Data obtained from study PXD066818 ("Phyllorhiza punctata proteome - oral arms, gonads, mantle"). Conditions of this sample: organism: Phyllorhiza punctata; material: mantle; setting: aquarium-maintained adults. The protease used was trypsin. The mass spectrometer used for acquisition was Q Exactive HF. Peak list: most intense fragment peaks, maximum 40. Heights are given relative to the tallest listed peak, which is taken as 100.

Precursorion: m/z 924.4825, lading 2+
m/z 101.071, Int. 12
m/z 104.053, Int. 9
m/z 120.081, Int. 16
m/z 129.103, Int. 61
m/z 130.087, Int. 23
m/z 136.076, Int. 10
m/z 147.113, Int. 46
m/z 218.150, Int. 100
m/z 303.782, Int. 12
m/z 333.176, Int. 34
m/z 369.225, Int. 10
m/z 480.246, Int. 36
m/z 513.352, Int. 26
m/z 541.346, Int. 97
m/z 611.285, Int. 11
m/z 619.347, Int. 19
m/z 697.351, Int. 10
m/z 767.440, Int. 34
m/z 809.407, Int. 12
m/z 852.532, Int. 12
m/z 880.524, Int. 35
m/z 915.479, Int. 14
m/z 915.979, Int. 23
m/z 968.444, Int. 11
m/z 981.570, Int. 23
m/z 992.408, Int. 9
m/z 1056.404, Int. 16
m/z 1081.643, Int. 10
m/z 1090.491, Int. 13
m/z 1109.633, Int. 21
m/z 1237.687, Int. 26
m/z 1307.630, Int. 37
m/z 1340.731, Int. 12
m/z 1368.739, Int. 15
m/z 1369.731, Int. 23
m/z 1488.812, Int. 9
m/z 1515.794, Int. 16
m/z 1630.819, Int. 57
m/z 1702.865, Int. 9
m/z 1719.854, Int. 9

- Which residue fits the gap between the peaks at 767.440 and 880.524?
  The gap comes to 113.084. The residue that fits is leucine or isoleucine (L/I), residue mass 113.084.

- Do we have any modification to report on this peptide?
  Negative.

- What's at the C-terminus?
  Lysine, K.

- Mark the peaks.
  [(147.113, "y1+ +K"), (218.150, "y2+ +A"), (333.176, "y3+ +D"), (480.246, "y4+ +F"), (611.285, "y5+ +M"), (968.444, "y8+ +TQQ"), (1307.630, "y11+ +PEL"), (541.346, "b5+"), (767.440, "b7+ +PE"), (880.524, "b8+ +L"), (981.570, "b9+ +T"), (1109.633, "b10+ +Q"), (1237.687, "b11+ +Q"), (619.347, "b11++"), (1368.739, "b12+ +M"), (1515.794, "b13+ +F"), (1630.819, "b14+ +D"), (129.103, "y1-H2O+"), (130.087, "y1-NH3+"), (513.352, "a5+"), (852.532, "a8+"), (1340.731, "a12+"), (915.479, "precursor-H2O++"), (915.979, "precursor-NH3++"), (697.351, "internal PELTQQ"), (101.071, "imm(Q)"), (104.053, "imm(M)"), (120.081, "imm(F)"), (1369.731, "b12+ M+1")]

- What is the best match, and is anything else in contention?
  RALTVPELTQQMFDAK
Certainty: 99%

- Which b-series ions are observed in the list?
  b5, b7, b8, b9, b10, b11, b12, b13 and b14.

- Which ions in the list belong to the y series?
  y1, y2, y3, y4, y5, y8 and y11.

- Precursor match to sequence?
  That is an error of -5.8 ppm, since the calculated m/z is 924.4878.

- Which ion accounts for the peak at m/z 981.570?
  What appears at m/z 981.570 is b9+, namely the first 9 residues (RALTVPELT), charge 1+.